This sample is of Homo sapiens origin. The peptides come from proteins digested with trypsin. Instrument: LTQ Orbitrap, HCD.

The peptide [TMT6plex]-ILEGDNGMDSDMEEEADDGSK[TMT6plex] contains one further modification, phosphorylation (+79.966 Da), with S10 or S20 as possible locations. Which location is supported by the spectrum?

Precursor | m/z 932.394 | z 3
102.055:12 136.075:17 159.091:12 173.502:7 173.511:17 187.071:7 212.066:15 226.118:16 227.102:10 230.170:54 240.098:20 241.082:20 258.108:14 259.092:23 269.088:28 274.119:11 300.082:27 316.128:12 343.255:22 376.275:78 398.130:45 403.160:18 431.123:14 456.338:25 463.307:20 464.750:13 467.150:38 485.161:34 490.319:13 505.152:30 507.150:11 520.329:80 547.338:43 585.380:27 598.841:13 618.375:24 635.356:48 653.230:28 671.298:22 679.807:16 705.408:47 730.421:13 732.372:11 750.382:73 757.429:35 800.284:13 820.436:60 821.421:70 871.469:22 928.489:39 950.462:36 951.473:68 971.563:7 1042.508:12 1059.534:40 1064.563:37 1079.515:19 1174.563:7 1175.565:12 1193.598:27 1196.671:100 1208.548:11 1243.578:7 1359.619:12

It sits on S10: [TMT6plex]-ILEGDNGMDS[Phospho]DMEEEADDGSK[TMT6plex]. What is seen for y3 at 520.329, y5 at 750.382 and y6 at 821.421 fits S10 and does not fit S20.

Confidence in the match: 0.99
Interpreted peaks: 102.055 -> imm(E) | 230.170 -> intact tag | 343.255 -> b1 | 376.275 -> y1 | 456.338 -> b2 | 463.307 -> y2 | 520.329 -> y3 | 585.380 -> b3 | 635.356 -> y4 | 732.372 -> y5-H2O | 750.382 -> y5 | 757.429 -> b5 | 821.421 -> y6 | 871.469 -> b6 | 928.489 -> b7 | 950.462 -> y7 | 1042.508 -> b8-NH3 | 1059.534 -> b8 | 1174.563 -> b9 | 1208.548 -> y9 | 1243.578 -> b10-H3PO4